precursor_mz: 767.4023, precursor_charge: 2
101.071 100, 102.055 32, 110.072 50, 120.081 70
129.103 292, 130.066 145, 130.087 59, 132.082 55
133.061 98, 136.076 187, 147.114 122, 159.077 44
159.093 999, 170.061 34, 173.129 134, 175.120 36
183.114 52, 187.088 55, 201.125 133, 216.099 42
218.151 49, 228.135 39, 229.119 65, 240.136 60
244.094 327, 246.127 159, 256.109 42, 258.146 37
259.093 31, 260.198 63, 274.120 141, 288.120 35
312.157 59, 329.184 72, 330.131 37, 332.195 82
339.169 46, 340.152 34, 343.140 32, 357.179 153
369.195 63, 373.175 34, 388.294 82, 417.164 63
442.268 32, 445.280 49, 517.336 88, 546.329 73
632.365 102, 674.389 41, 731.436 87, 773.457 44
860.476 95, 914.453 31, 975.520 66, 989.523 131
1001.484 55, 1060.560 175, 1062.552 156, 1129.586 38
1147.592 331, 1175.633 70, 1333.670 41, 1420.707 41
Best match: LSWSAEEVDEKLK
Posterior probability: 90%
Chemical formula: C68H108N16O24
Mass error: +11.6 ppm
Share of listed intensity explained: 61%
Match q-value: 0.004
Precursor neutral mass: 1532.790 Da
Order taken from the database: none
Ion assignments: imm(W) (159.093), y(10) (1147.592), y(1)-H2O (129.103), y(9) (1060.560), int(SW-CO) (246.127), int(SW) (274.120), a(2) (173.129), b(2) (201.125), y(8) (989.523), y(1) (147.114), y(5) (632.365), y(7) (860.476), y(4) (517.336), y(6) (731.436), y(3) (388.294), y(2) (260.198), int(SAEE) (417.164), b(3)-H2O (369.195), int(EK-H2O) (240.136), y(1)-NH3 (130.087), b(2)-H2O (183.114), int(SA) (159.077), int(SW-H2O) (256.109), y(12) (1420.707), y(11) (1333.670), y(10)-H2O (1129.586), int(EK) (258.146), int(AEE) (330.131), int(SAE) (288.120), int(DEK) (373.175), imm(E) (102.055), int(EE) (259.093)
Likely co-fragmented peptide: IDQLSSDVQTLNAK (2+, m/z 766.41): y(2) (218.151), b(2) (229.119), y(3) (332.195), b(3) (357.179), y(4) (445.280), y(5) (546.329), y(6) (674.389), y(7) (773.457), y(9) (975.520), y(10) (1062.552), y(11) (1175.633)

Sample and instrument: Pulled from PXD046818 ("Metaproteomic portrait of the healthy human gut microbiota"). The sample: organism: human gut metagenome; material: feces; clinical group: healthy. For digestion, trypsin was used. Fragmentation was carried out by HCD, with orbitrap as the instrument.